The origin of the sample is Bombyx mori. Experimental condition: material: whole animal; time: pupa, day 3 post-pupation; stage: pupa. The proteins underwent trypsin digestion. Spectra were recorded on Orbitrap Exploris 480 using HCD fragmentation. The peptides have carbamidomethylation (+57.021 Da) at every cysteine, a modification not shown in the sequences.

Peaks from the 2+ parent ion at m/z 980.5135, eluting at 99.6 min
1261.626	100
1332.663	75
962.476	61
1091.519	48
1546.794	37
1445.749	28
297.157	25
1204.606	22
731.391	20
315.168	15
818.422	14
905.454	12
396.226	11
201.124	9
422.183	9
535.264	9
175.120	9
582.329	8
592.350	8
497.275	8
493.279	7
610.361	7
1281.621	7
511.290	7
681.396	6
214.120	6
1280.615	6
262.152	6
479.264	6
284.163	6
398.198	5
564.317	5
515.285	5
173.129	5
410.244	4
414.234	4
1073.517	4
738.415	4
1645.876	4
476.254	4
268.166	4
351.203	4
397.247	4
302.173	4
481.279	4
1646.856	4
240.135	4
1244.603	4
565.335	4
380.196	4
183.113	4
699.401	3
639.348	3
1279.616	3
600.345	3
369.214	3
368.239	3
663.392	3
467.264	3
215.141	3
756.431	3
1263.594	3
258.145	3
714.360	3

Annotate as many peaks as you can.
173.129 (internal-VT-CO) | 175.120 (y1) | 183.113 (internal-VT-H2O) | 201.124 (internal-VT) | 214.120 (b3) | 215.141 (internal-TL) | 240.135 (internal-GVT-H2O) | 258.145 (internal-GVT) | 262.152 (y2) | 284.163 (internal-SPV) | 297.157 (b4-H2O) | 302.173 (internal-TVT) | 315.168 (b4) | 396.226 (b5-H2O) | 397.247 (internal-SPVL) | 414.234 (b5) | 422.183 (y3) | 497.275 (b6-H2O) | 515.285 (b6) | 535.264 (y4) | 610.361 (b7-H2O) | 681.396 (b8-H2O) | 699.401 (b8) | 714.360 (y6-NH3) | 731.391 (y6) | 738.415 (b9-H2O) | 756.431 (b9) | 818.422 (y7) | 905.454 (y8) | 962.476 (y9) | 1073.517 (y10-H2O) | 1091.519 (y10) | 1204.606 (y11) | 1244.603 (y12-NH3) | 1261.626 (y12) | 1332.663 (y13) | 1445.749 (y14) | 1546.794 (y15) | 1645.876 (y16)

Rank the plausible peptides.
GGVTVTLAGLEGSSPVLCSR (high)